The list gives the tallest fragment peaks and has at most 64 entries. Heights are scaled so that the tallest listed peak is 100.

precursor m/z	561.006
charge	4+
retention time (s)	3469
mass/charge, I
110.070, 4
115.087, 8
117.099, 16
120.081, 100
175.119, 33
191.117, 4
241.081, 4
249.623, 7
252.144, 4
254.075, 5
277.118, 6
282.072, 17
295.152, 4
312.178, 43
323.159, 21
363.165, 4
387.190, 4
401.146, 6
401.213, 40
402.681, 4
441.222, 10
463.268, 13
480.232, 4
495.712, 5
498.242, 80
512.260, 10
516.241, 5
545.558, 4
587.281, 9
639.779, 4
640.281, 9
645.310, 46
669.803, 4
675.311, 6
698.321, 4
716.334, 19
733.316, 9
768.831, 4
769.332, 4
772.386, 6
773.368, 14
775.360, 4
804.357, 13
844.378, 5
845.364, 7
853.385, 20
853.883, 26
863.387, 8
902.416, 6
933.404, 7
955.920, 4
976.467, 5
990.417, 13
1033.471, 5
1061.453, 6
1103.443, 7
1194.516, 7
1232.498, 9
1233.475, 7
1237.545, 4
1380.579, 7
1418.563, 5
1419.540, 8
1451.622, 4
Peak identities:
- 175.119: y1 +R
- 312.178: y2 +H
- 441.222: y3 +E
- 498.242: y4 +G
- 249.623: y4++
- 645.310: y5 +F
- 323.159: y5++
- 773.368: y7 +GA
- 387.190: y7++
- 902.416: y8 +E
- 853.385: y14++
- 675.311: y17+++ +NGF
- 295.152: y2-NH3
- 480.232: y4-H2O
- 844.378: y14-H2O++
- 1451.622: b12-NH3
- 863.387: b15-H2O++
- 804.357: internal PYREEE
- 110.070: imm H
- 120.081: imm F
- 853.883: y14++ M+1
Sequence: [+32.0564]-NANGFPYREEEEGAFGEHR
Chance of being right: 0.90
Runners-up: none close
Mods: a deuterated dimethyl label on the N-terminus; Theoretical neutral mass: 2240.0185 Da; Share of listed intensity explained: 58%; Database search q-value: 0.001; Source protein: Microtubule-associated protein 2 (Map2, P20357); Location: 44-62; Organism: Mus musculus; Observed mass: 2239.995 Da; Residues the ladder does not order: N1-A2, N3-F5, P6-E11, G13-A14

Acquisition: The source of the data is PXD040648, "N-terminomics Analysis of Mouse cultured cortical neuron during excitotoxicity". In terms of species, the sample is from Mus musculus. RIPA lysates, acetone precipitation, reduction/alkylation, light/heavy formaldehyde dimethylation, 1:1 mixing, trypsin digestion, polyglycerol-aldehyde negative selection of N-terminal peptides (TAILS), SDB-RPS desalting, fractionation, LC-MS/MS on LTQ-Orbitrap. Peptides were produced with trypsin as the protease. Data were collected with HCD fragmentation on LTQ Orbitrap.